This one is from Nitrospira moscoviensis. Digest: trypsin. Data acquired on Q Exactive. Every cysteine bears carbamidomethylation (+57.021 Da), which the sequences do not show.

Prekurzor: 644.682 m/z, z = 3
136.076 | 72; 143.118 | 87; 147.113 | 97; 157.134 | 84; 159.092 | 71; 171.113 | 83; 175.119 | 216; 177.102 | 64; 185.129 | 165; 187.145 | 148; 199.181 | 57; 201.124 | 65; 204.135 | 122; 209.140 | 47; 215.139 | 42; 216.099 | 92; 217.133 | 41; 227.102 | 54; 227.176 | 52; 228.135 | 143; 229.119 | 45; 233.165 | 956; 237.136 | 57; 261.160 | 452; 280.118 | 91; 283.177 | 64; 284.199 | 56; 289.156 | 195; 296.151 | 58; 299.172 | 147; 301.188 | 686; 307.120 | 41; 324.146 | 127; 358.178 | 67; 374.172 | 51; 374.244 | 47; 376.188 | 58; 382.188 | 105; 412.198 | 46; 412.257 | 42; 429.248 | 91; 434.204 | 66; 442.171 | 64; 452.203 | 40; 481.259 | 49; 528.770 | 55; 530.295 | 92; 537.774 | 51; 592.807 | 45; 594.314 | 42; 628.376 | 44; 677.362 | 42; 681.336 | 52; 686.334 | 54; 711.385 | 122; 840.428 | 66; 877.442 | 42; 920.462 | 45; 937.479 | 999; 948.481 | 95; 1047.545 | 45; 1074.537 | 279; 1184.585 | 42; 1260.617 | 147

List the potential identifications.
- FLLAVQWHPEFLFER (confident, 99%)

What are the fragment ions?
mz,ion
143.118,internal AV-CO
157.134,internal LA-CO
159.092,immonium W
171.113,internal AV
175.119,y1+
185.129,internal LA
199.181,internal LL-CO
227.102,internal PE
227.176,internal LL
228.135,internal VQ
233.165,a2+
261.160,b2+
284.199,internal LAV
296.151,internal WH-CO
299.172,internal AVQ
324.146,internal WH
374.172,internal PEF
374.244,b3+
412.257,internal LAVQ
434.204,y3-NH3+
452.203,internal QWH
528.770,y8-H2O++
537.774,y8++
686.334,y10-NH3++
711.385,y5+
840.428,y6+
937.479,y7+
1074.537,y8+
1260.617,y9+

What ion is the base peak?
m/z 937.479 is labelled y7+, which refers to the last 7 residues (PEFLFER), charge 1+.

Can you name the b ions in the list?
b2 and b3.

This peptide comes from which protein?
gamma-glutamyl-gamma-aminobutyrate hydrolase (NITMOv2_0185, A0A0K2G6R9), residues 212 to 226.

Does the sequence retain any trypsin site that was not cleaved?
The peptide contains none.